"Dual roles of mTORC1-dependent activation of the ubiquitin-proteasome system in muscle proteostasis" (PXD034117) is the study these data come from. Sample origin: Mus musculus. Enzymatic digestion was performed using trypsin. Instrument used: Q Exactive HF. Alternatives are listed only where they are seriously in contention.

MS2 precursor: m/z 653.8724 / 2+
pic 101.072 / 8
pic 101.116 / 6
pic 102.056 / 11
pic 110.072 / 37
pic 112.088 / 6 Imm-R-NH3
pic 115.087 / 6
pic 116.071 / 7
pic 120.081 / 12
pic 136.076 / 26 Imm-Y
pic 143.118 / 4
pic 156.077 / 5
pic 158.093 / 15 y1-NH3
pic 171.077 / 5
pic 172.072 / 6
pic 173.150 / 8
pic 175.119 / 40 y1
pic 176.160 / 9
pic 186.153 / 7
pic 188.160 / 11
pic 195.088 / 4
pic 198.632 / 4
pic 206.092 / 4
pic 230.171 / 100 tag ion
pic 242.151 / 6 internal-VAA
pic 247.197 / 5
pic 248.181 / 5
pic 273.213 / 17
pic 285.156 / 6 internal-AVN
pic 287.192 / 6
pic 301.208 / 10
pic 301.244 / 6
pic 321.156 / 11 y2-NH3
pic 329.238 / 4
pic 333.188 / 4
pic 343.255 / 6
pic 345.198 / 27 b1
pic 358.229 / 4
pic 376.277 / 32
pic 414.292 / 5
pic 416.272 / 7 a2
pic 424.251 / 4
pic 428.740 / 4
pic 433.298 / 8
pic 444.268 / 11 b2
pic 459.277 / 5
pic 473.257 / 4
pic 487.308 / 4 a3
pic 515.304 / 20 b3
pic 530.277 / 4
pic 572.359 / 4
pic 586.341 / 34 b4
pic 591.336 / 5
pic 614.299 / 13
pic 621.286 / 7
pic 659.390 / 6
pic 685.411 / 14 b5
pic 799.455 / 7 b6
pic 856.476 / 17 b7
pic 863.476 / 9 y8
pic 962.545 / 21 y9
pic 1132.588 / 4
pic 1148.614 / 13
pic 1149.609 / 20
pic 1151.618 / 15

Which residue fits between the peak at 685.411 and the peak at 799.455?
Gap 114.044: asparagine (N), residue mass 114.043.

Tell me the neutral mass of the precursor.
1305.730 Da, where the mass equals 2 times (m/z − 1.00728).

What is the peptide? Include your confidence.
[TMT6plex]-DVAAVNGLYR, very strong

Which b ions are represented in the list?
b1, b2, b3, b4, b5, b6 and b7.

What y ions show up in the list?
y1, y8 and y9.

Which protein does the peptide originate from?
ER membrane protein complex subunit 10 (Emc10, Q3TAS6), residues 100 to 109.

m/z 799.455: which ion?
The ion b6 gives the peak at m/z 799.455; it corresponds to the first 6 residues (DVAAVN), charge 1+.